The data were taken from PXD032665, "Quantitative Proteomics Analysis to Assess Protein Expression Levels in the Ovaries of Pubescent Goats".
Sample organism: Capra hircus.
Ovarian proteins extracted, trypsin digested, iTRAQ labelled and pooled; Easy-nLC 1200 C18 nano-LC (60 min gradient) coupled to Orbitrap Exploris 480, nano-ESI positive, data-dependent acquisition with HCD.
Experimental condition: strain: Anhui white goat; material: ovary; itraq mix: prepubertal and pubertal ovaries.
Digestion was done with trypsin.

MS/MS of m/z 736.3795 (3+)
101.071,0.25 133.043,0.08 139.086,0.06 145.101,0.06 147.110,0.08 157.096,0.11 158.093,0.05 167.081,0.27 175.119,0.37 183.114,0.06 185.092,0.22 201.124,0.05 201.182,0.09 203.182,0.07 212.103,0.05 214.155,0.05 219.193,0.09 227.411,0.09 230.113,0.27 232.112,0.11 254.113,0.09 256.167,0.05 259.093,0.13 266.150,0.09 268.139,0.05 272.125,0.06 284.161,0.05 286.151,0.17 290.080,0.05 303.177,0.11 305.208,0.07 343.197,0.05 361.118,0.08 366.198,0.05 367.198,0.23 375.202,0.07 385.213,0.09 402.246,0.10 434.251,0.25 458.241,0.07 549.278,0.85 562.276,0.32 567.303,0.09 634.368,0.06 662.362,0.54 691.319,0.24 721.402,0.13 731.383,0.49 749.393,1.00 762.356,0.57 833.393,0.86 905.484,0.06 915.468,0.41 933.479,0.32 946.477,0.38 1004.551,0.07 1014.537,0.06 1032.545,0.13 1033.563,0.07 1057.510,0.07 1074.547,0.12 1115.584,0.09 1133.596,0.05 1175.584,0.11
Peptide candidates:
- (+304.21)-EDLSPSVTQLAAEC(+57.02)VQR (near certain, 99%)
Mods: an iTRAQ 8-plex tag on the N-terminus and carbamidomethylation on C14
Chemical formula: C85[13C]7H155N26[15N]O33S
Calculated monoisotopic mass: 2206.1207 Da
Precursor error: -1.8 ppm
Matched intensity: 85%
Backbone bonds with an ion: 15 of 16
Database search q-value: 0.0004
Residues whose order the peaks leave open: P5-S6
Fragment ions:
175.119: y1
303.177: y2
402.246: y3
562.276: y4
691.319: y5
762.356: y6
833.393: y7
946.477: y8
1175.584: y10
434.251: b1
549.278: b2
662.362: b3
749.393: b4
933.479: b6
1032.545: b7
1133.596: b8
158.093: y1-NH3
286.151: y2-NH3
1057.510: y9-NH3
731.383: b4-H2O
915.468: b6-H2O
1014.537: b7-H2O
1115.584: b8-H2O
634.368: a3
721.402: a4
905.484: a6
1004.551: a7
157.096: internal SP-CO
167.081: internal SP-H2O
183.114: internal LS-H2O
185.092: internal SP
201.124: internal LS
212.103: internal TQ-H2O
230.113: internal TQ
254.113: internal SPS-H2O
256.167: internal LAA
266.150: internal PSV-H2O
272.125: internal SPS
284.161: internal PSV
290.080: internal EC(+57.02)
343.197: internal TQL
361.118: internal AEC(+57.02)
101.071: immonium Q
133.043: immonium C(cam)